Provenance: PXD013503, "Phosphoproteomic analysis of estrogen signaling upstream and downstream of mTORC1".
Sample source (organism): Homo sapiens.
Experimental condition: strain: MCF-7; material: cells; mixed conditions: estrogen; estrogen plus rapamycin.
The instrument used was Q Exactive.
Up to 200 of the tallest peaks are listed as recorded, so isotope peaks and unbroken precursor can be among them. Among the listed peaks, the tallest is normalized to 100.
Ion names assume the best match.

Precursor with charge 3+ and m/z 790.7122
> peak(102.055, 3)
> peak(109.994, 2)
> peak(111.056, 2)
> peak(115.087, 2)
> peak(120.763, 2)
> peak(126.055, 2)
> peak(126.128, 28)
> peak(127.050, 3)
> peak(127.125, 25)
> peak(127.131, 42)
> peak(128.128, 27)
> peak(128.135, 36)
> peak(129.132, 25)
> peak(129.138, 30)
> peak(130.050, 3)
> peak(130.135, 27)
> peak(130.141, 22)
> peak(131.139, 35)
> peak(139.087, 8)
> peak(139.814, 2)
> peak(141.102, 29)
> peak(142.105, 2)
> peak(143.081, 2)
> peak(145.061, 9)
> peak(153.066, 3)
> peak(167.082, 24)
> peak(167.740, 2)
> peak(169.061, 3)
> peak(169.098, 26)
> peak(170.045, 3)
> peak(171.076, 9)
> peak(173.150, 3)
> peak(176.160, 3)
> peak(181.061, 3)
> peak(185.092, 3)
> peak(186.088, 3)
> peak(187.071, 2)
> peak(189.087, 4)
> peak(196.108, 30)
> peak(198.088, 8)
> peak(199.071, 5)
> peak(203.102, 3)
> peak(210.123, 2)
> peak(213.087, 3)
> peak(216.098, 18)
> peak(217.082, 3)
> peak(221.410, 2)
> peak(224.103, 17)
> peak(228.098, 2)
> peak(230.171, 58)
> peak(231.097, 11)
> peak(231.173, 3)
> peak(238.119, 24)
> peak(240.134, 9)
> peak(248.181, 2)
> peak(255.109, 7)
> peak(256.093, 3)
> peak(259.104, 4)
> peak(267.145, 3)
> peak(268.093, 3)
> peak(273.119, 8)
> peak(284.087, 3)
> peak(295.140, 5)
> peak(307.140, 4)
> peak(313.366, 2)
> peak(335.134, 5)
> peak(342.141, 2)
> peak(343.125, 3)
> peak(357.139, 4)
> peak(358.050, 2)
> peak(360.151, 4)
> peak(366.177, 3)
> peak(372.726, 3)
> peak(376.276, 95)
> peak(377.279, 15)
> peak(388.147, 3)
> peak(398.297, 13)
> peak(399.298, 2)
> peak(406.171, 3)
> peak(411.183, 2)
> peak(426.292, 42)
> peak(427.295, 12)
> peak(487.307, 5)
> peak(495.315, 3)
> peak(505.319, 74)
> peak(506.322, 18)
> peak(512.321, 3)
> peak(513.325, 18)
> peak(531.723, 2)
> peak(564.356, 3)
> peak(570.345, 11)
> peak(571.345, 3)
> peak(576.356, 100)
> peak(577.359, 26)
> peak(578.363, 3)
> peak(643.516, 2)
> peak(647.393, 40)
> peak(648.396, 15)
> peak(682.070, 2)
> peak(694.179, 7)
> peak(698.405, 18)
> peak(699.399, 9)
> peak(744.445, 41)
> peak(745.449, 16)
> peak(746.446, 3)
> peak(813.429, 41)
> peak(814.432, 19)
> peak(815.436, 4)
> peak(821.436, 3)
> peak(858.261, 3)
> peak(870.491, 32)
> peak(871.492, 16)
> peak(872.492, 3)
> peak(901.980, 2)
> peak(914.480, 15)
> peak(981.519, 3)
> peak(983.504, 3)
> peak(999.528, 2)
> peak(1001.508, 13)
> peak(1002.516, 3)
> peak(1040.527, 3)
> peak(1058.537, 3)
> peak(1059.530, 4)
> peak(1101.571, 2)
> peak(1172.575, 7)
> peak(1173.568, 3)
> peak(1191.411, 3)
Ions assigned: y1 +K[+229.1629] 376.276 | y2 +E 505.319 | y3 +A 576.356 | y4 +A 647.393 | y5 +P 744.445 | y5(2+) 372.726 | b2 +[+229.1629]-PV 426.292 | b3 +S 513.325 | b4 +G 570.345 | b5 +Q 698.405 | b6 +D 813.429 | b7 +T 914.480 | b8 +S 1001.508 | b9 +G 1058.537 | b10 +N 1172.575 | y2-H2O 487.307 | y7-H3PO4 870.491 | y8-H3PO4 999.528 | b3-H2O 495.315 | b8-H2O 983.504 | b9-H2O 1040.527 | a2 398.297 | internal AA-CO 115.087 | internal SG-H2O 127.050 | internal PA-CO 141.102 | internal AA 143.081 | internal SG 145.061 | internal EG-H2O 169.061 | internal PA 169.098 | internal TS-H2O 171.076 | internal GQ 186.088 | internal EG 187.071 | internal TS 189.087 | internal NT-H2O 198.088 | internal DT-H2O 199.071 | internal TE-CO 203.102 | internal TE-H2O 213.087 | internal NT 216.098 | internal DT 217.082 | internal TE 231.097 | internal PAA 240.134 | internal SGQ-H2O 255.109 | internal SGN 259.104 | internal SGQ 273.119 | internal TSGN 360.151 | internal SGQD 388.147 | imm. E 102.055 | whole tag 230.171 | reporter 126.128 | reporter 127.125 | reporter 127.131 | reporter 128.128 | reporter 128.135 | reporter 129.132 | reporter 129.138 | reporter 130.135 | reporter 130.141 | reporter 131.139 | internal PA-CO isotope 142.105 | whole tag isotope 231.173 | y1 isotope 377.279 | a2 isotope 399.298 | b2 isotope 427.295 | y2 isotope 506.322 | b4 isotope 571.345 | y3 isotope 577.359 | y3 2nd isotope 578.363 | y4 isotope 648.396 | b5 isotope 699.399 | y5 isotope 745.449 | y5 2nd isotope 746.446 | b6 isotope 814.432 | b6 2nd isotope 815.436 | y7-H3PO4 isotope 871.492 | y7-H3PO4 2nd isotope 872.492 | b8 isotope 1002.516 | b9 isotope 1059.530 | b10 isotope 1173.568
Candidate: [+229.1629]-PVSGQDTSGNTEGS[+79.9663]PAAEK[+229.1629] - confident, 98%
Modified residues: a TMT 6/10/11-plex tag on the N-terminus, phosphorylation on S14 and a TMT 6/10/11-plex tag on K19 | Formula: C89[13C]8H159N24[15N]2O40P | Error: -0.2 ppm | Matched intensity: 85% | Bonds covered: 14 of 18 | Source protein: Chloride channel CLIC-like protein 1 (CLCC1, Q96S66) | Species: Homo sapiens | Observed mass: 2369.115 Da